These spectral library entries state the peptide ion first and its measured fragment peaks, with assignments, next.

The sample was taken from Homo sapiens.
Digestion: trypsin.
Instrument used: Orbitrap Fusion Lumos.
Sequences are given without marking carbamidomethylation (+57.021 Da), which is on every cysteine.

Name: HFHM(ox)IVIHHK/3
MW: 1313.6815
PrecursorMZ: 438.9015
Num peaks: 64
101.071 6
102.055 8
110.071 100 immonium H
112.087 3
120.081 5 immonium F
129.102 43 y1-H2O
130.086 13 y1-NH3
136.076 18
138.067 4
147.113 17 y1
152.071 10
156.077 10
157.109 3
166.062 4
167.093 3
175.119 10
190.133 7
195.089 7
197.603 7
204.131 3
211.601 7 b3^2
221.105 4
223.157 5 IH-CO internal
226.156 4
240.136 5
244.166 11
251.150 10 IH internal
253.120 5
257.141 5 a2
258.100 4
258.146 10
266.161 13 y2-H2O
270.194 4
275.125 9 HH internal
275.172 3
284.172 20 y2
285.121 11 b4^2
288.203 6
295.663 8
327.665 6
341.662 4 b5^2
350.221 5 VIH internal
379.262 3
388.213 5 IHH internal
403.227 4
404.182 21 b3-H2O
407.253 11
421.235 6 y3
421.835 5
422.190 11 b3
431.272 7
443.715 4
460.168 4
470.313 5
472.221 6
472.730 4
505.228 6
534.320 5 y4
569.234 4 b4
633.344 10
634.367 3
717.395 3
731.374 3
781.393 3 b6
P(correct): 99%

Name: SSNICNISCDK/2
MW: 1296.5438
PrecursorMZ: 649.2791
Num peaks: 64
101.071 4
110.072 19
117.103 7
129.067 6
129.103 16 y1-H2O
130.087 7 y1-NH3
133.043 3 immonium C(cam)
136.077 8
147.077 11 a2
147.114 11 y1
157.062 5 b2-H2O
175.072 14 b2
175.120 10
183.113 4
195.088 5
200.141 25 NI-CO internal
202.083 5 SN internal
211.108 5
228.136 14 NI internal
234.145 5
261.121 6 a3
262.142 11 y2
270.146 4
271.104 7 b3-H2O
272.088 4 b3-NH3
274.124 3 IC internal
275.082 8 CN internal
286.152 4
289.116 31 b3
357.181 5
363.098 4 SCD internal
374.205 15 a4
388.167 12 NIC internal
402.200 12 b4
422.172 22 y3
428.226 4
474.097 7
477.246 4
486.252 15
491.194 4 y4-H2O
509.205 62 y4
606.794 4
622.288 20 y5
623.302 5
625.749 3
634.254 5
659.251 3 b6-NH3
673.354 5
699.862 5
719.304 6 y6-NH3
736.334 35 y6
789.367 4 b7
794.410 12
795.403 4
859.450 4
878.357 3 y7-H2O
879.336 12 y7-NH3
896.364 100 y7
906.345 3
1009.449 26 y8
1019.425 7
1106.475 4 y9-NH3
1123.490 12 y9
1221.496 8
P(correct): 99%